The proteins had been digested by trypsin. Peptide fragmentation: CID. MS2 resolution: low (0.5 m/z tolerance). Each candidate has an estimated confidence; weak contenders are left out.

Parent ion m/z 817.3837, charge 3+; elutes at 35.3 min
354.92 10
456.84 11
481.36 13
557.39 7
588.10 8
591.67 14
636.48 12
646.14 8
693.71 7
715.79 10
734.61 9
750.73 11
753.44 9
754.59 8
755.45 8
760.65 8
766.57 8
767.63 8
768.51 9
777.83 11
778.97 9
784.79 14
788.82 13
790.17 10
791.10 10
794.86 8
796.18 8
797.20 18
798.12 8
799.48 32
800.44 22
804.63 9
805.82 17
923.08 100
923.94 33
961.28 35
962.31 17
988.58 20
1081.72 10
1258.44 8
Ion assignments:
mz,ion
481.36,y_9++
588.10,b_5-NH3+
636.48,b_13-H2O++
755.45,b_7-H2O+
767.63,y_7+
788.82,y_16++
923.08,y_19++
961.28,y_9+
962.31,y_9+ isotope
988.58,y_20++
Assignment: QC(+57.02)GQMPATATTAAAQPPTAHGPER as its M+1 isotope, 60%
Measured neutral mass: 2449.129 Da (M+1 peak)